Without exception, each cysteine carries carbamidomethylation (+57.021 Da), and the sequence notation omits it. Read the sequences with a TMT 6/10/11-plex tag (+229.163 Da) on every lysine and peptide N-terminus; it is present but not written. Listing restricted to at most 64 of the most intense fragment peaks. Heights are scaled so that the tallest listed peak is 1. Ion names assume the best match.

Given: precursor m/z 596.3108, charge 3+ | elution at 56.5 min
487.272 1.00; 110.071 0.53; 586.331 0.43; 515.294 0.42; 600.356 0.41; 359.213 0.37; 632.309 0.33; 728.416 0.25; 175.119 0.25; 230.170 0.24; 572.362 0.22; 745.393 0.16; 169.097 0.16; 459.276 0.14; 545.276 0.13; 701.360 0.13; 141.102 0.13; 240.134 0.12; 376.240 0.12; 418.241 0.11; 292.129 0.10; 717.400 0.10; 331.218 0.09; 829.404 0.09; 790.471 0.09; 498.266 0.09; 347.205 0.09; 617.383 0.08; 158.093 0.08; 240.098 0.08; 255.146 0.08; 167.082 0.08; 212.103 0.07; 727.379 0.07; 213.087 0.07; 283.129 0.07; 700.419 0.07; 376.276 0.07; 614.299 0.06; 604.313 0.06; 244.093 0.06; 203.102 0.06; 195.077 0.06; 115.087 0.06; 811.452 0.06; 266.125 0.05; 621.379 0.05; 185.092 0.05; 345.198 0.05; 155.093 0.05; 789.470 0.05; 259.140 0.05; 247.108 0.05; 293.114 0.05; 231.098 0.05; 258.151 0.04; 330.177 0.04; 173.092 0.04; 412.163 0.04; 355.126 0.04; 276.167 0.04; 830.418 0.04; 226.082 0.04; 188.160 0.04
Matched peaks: y1 175.119, y2 276.167, y3 347.205, y4 418.241, y5 515.294, y5 2+ 258.151, y6 586.331, y7 701.360, b1 359.213, b2 487.272, b3 600.356, b4 728.416, y1-NH3 158.093, y2-NH3 259.140, y3-NH3 330.177, y5-NH3 498.266, b5-H2O 811.452, a1 331.218, a2 459.276, a3 572.362, a4 700.419, int(AP-CO) 141.102, int(AP) 169.097, int(AT) 173.092, int(TE-CO) 203.102, int(TE-H2O) 213.087, int(TE) 231.098, int(APA) 240.134, int(QD) 244.093, intact tag 230.170
Best candidate: EQLQTEQDAPAATR
Probability correct: 99%
Bond coverage: 11 of 13; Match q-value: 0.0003; Taxon: Homo sapiens

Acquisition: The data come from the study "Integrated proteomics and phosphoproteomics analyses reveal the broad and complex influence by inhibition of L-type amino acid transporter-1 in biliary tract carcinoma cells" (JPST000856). Organism of origin: Homo sapiens. Experimental condition: strain: KKU-100; material: biliary tract cancer cells; extract: whole proteome. The peptides come from proteins digested with trypsin. Instrument = Q Exactive.